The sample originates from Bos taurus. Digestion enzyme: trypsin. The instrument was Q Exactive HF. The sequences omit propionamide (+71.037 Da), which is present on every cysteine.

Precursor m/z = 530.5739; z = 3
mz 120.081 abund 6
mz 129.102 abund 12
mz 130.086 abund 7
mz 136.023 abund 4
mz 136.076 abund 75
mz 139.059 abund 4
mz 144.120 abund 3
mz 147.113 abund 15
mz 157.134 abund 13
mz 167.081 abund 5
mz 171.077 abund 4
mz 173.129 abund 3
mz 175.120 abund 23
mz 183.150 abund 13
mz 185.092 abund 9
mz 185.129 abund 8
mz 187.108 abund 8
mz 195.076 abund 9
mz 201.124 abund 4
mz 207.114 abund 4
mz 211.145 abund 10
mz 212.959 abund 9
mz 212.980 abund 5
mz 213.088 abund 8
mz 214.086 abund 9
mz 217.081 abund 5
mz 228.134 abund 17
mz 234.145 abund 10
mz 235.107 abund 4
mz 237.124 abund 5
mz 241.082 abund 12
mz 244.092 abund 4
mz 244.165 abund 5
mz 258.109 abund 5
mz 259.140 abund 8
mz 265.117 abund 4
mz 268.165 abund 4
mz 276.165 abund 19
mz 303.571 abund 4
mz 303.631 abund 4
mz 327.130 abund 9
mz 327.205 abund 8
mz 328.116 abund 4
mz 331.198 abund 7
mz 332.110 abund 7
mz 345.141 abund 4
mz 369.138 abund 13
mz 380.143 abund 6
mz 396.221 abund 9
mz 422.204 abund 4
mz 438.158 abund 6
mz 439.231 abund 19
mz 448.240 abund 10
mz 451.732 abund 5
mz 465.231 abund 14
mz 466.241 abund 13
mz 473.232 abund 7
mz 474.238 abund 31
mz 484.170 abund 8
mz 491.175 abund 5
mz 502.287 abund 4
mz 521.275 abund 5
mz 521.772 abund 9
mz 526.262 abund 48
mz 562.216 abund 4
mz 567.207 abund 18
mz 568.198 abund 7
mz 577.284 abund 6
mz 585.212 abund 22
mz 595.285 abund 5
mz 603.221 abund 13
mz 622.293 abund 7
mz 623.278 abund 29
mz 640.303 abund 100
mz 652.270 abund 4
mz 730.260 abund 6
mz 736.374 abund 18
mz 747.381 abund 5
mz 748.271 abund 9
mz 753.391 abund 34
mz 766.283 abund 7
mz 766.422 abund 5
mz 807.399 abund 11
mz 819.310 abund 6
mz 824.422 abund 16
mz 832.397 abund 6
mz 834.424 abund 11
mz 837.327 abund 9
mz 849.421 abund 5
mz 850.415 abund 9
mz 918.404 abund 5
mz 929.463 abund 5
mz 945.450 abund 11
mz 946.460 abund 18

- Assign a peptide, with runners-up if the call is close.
  1. EEQDTYALNSYTR | high, 99%

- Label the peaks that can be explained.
  m/z 136.08: imm Y
m/z 157.13: AL-CO internal
m/z 175.12: y1
m/z 185.13: AL internal
m/z 207.11: YA-CO internal
m/z 217.08: DT internal
m/z 228.13: LN internal
m/z 235.11: YA internal
m/z 237.12: TY-CO internal
m/z 241.08: b2-H2O
m/z 244.09: QD internal
m/z 258.11: EQ internal
m/z 259.14: y2-NH3
m/z 265.12: TY internal
m/z 276.17: y2
m/z 327.13: QDT-H2O internal
m/z 345.14: QDT internal
m/z 369.14: b3-H2O
m/z 380.14: DTY internal
m/z 422.20: y3-NH3
m/z 439.23: y3
m/z 484.17: b4-H2O
m/z 526.26: y4
m/z 585.21: b5-H2O
m/z 603.22: b5
m/z 622.29: y5-H2O
m/z 623.28: y5-NH3
m/z 640.30: y5
m/z 736.37: y6-NH3
m/z 748.27: b6-H2O
m/z 753.39: y6
m/z 766.28: b6
m/z 807.40: y7-NH3
m/z 819.31: b7-H2O
m/z 824.42: y7
m/z 837.33: b7

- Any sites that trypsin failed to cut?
  The peptide contains none.